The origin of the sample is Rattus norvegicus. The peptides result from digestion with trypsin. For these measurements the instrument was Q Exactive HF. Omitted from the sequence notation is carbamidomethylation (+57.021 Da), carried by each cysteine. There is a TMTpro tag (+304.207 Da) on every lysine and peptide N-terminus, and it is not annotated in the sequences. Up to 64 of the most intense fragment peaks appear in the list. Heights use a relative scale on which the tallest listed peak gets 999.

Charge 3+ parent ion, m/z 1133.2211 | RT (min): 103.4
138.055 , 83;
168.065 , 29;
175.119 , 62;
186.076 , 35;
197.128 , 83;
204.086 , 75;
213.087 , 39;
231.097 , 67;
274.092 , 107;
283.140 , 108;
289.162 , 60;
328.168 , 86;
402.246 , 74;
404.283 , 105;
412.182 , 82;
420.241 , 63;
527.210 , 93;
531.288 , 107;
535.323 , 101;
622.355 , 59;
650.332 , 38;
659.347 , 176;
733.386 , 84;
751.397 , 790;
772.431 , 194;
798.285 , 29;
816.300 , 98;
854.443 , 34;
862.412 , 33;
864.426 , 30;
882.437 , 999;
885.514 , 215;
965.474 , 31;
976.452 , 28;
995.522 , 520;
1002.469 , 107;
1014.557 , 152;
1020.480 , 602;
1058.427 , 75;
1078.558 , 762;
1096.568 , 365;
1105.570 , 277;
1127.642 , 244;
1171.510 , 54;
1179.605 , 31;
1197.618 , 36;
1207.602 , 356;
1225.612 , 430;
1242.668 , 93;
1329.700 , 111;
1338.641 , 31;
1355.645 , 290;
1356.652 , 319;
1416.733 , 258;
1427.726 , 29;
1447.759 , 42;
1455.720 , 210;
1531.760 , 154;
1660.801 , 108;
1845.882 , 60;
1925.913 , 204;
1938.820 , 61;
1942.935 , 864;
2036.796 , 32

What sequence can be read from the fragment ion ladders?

Precursor record: m/z 1133.2211 | charge 3+ | neutral mass 3396.641 Da.

y ladder (C-terminus first), start = water + proton (19.018):
y1 175.119: +156.101 = R
y2 289.162: +114.043 = N
y3 402.246: +113.084 = L/I
y4 531.288: +129.042 = E
y5 659.347: +128.059 = Q
y6 772.431: +113.084 = L/I
y7 885.514: +113.083 = L/I
y8 1014.557: +129.043 = E
y9 1127.642: +113.085 = L/I
y10 1242.668: +115.026 = D
y11 1329.700: +87.032 = S
y12 1416.733: +87.033 = S
y13 1531.760: +115.027 = D
y14 1660.801: +129.041 = E
y16 1845.882: +185.081 = possibly A + N, or G + Q (order not shown)
y17 1942.935: +97.053 = P
MH+ exceeds the last y ion by 1454.71, corresponding to an unresolved gap

b series (read from the N-terminus; start 1.007, a proton):
b1 404.283: +403.276 = V with the terminal +304.21
b2 535.323: +131.040 = M
b3 622.355: +87.032 = S
b4 751.397: +129.042 = E
b5 882.437: +131.040 = M
b6 995.522: +113.085 = L/I
b7 1096.568: +101.046 = T
b8 1225.612: +129.044 = E
b9 1356.652: +131.040 = M
b10 1455.720: +99.068 = V

Partial sequence: VMSEMLTEMVP[185.081 Da]EDSSDLELLQELNR. L = Leu or Ile.

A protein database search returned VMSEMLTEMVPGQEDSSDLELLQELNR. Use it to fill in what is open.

185.081: GQ, 185.080 by calculation
Whole peptide: calculated 3396.642 Da, measured 3396.641.

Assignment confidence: almost certain, 99%
Marked peaks: y1 (175.119) | y2 (289.162) | y3 (402.246) | y4 (531.288) | y5 (659.347) | y6 (772.431) | y7 (885.514) | y8 (1014.557) | y9 (1127.642) | y10 (1242.668) | y11 (1329.700) | y12 (1416.733) | y13 (1531.760) | y14 (1660.801) | y16 (1845.882) | y17 (1942.935) | b1 (404.283) | b2 (535.323) | b3 (622.355) | b4 (751.397) | b5 (882.437) | b6 (995.522) | b7 (1096.568) | b8 (1225.612) | b9 (1356.652) | b10 (1455.720) | y17-NH3 (1925.913) | b4-H2O (733.386) | b5-H2O (864.426) | b7-H2O (1078.558) | b8-H2O (1207.602) | b9-H2O (1338.641) | a5 (854.443) | a8 (1197.618) | a10 (1427.726) | int. VP (197.128) | int. TE-H2O (213.087) | int. TE (231.097) | int. PGQ (283.140) | int. MVP (328.168) | int. PGQE (412.182) | int. PGQED (527.210)